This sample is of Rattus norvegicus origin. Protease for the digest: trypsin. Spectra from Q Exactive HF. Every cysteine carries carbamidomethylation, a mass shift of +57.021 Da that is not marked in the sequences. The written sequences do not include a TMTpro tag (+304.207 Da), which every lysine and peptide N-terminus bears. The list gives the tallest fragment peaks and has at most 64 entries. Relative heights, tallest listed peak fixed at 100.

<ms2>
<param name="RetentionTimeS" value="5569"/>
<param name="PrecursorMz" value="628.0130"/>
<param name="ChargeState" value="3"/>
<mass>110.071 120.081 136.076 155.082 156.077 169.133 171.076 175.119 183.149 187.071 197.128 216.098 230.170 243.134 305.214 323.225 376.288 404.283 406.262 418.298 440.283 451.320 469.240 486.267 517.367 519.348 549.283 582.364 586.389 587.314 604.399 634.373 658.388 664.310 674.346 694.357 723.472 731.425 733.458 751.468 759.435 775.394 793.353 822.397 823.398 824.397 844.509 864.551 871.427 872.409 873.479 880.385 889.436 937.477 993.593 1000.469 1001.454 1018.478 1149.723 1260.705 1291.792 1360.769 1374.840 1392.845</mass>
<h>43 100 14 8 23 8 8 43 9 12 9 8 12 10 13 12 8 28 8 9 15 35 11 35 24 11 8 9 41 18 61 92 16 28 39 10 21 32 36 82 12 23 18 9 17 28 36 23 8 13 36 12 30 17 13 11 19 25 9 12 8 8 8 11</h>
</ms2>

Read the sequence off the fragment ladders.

With a charge of 3+, the precursor at m/z 628.0130 amounts to 1881.017 Da as a neutral molecule.

y ladder, starting at 19.018 for water plus a proton, read from the C-terminus:
y1 175.119: +156.101 = R
y 486.267: +311.148 = a gap that this step does not resolve
y 587.314: +101.047 = T
y 674.346: +87.032 = S
y 775.394: +101.048 = T
y 889.436: +114.042 = N
y 1018.478: +129.042 = E
Last y -> MH+ (whole peptide): 863.55 = a gap that this step does not resolve

The b ladder begins at 1.007 (a proton) and is read from the N-terminus:
b1 404.283: +403.276 = V with the terminal +304.21
b2 517.367: +113.084 = L/I
b3 604.399: +87.032 = S
b4 751.468: +147.069 = F
b5 864.551: +113.083 = L/I
b6 993.593: +129.042 = E

From these steps alone: VLSFLENTST<311.148>R. L stands for leucine or isoleucine, which have the same mass.

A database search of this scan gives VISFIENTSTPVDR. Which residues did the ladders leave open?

311.148: PVD, 311.148 by calculation
The peptide's calculated mass is 1881.017 Da.

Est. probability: 0.99
Fragment matches:
- y1, 175.119
- y4, 486.267
- y5, 587.314
- y6, 674.346
- y7, 775.394
- y8, 889.436
- y9, 1018.478
- b1, 404.283
- b2, 517.367
- b3, 604.399
- b4, 751.468
- b5, 864.551
- b6, 993.593
- y4-NH3, 469.240
- y8-H2O, 871.427
- y8-NH3, 872.409
- y9-H2O, 1000.469
- y9-NH3, 1001.454
- b3-H2O, 586.389
- b4-H2O, 733.458
- a1, 376.288
- a4, 723.472
- internal-PV-CO, 169.133
- internal-PV, 197.128
- internal-NT, 216.098
- internal-IE, 243.134
- imm. F, 120.081
- cleaved tag, 305.214